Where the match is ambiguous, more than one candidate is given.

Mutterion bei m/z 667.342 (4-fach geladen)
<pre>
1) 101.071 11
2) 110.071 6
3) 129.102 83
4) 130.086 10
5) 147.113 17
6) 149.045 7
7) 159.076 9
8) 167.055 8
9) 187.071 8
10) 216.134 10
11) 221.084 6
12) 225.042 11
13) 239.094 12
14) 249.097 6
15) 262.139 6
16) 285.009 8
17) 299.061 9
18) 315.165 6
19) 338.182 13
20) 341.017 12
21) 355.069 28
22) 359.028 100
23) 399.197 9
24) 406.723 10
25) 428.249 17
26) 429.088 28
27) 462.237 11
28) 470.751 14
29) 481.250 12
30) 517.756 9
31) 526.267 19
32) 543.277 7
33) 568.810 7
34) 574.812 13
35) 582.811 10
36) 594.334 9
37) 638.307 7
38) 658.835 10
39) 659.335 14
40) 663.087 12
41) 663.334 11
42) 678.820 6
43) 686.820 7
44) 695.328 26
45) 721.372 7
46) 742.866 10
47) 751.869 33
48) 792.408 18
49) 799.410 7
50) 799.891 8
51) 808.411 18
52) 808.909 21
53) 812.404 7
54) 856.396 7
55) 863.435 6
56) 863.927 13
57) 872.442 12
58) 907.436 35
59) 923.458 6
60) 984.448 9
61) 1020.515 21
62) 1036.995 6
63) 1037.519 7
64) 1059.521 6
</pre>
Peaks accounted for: immonium Q 101.071 | immonium H 110.071 | y1-H2O 129.102 | y1-NH3 130.086 | y1 147.113 | b2 216.134 | y2 262.139 | int LGGS 315.165 | y3 399.197 | b9^2 462.237 | b4 481.250 | b10-NH3^2 517.756 | b10^2 526.267 | b11^2 582.811 | b5 594.334 | y10^2 638.307 | p-NH3^4 663.087 | p-NH3^4 iso1 663.334 | y11-NH3^2 686.820 | y11^2 695.328 | y12-H2O^2 742.866 | y12^2 751.869 | y13-H2O^2 799.410 | y13-NH3^2 799.891 | y13^2 808.411 | y13^2 iso1 808.909 | y7 856.396 | y14-H2O^2 863.435 | y14-NH3^2 863.927 | y14^2 872.442 | b9 923.458 | y8 984.448
Putative peptide: SKQHLGGSQQLLNYKQEGRDHDK
Match confidence: 0.99
Calculated mass: 2665.3321 Da; Source protein: Semenogelin-2 (SEMG2, Q02383); Protein positions: 96-118; Protein's organism: Homo sapiens; Neutral mass: 2665.339 Da

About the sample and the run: The sample under study is from Homo sapiens. Conditions of this sample: material: ejaculated spermatozoa. Enzyme used for proteolysis: trypsin. Fragmentation type: HCD.